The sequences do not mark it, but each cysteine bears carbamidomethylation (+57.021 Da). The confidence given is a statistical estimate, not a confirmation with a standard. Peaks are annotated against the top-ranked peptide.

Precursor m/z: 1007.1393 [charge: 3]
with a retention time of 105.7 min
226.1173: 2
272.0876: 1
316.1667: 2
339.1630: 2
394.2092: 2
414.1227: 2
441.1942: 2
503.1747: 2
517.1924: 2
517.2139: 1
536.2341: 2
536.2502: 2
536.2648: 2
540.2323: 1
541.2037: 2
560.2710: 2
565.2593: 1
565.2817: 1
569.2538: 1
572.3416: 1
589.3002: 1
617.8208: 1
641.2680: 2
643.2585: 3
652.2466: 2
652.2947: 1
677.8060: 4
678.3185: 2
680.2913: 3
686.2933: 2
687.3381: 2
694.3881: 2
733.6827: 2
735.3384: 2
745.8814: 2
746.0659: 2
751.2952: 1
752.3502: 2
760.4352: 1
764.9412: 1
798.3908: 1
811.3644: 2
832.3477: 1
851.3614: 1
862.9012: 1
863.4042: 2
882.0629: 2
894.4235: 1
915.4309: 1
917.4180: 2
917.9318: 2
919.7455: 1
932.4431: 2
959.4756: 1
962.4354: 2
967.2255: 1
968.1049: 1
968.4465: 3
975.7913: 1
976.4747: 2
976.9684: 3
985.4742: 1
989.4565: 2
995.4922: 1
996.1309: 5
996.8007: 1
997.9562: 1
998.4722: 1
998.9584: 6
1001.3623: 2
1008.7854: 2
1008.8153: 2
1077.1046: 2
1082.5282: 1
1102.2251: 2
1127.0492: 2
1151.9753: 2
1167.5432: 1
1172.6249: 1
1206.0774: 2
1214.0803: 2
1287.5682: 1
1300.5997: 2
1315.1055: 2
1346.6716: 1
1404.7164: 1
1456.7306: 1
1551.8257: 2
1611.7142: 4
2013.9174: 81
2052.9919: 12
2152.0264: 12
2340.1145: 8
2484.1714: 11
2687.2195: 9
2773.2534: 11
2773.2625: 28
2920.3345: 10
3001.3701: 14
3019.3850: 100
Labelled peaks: 316.1667: b3-H2O, 536.2341: b5, 652.2947: a7, 677.8060: y11²⁺, 680.2913: b7, 862.9012: y15²⁺, 863.4042: y15²⁺ 13C, 917.9318: y16-H2O²⁺, 976.4747: y17²⁺, 976.9684: y17²⁺ 13C, 1127.0492: y20²⁺, 1167.5432: b12, 1214.0803: y22²⁺, 1611.7142: y14, 2052.9919: y18, 2152.0264: y19, 2340.1145: y21, 2484.1714: y23, 2773.2625: y26, 2920.3345: y27, 3019.3850: precursor
Assignment: VFSSDGSSTVTVQLAADTHHFDVNQDNK 99%
PTMs: none
Molecular formula: C128H195N37O48
Theoretical neutral mass: 3018.3955 Da
Precursor mass error: +0.2 ppm
Explained intensity: 47%
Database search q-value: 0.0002
Neutral mass: 3018.396 Da

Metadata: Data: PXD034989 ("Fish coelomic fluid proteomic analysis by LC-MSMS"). The protein sample was treated with trypsin for digestion. The instrument in this experiment was timsTOF Pro.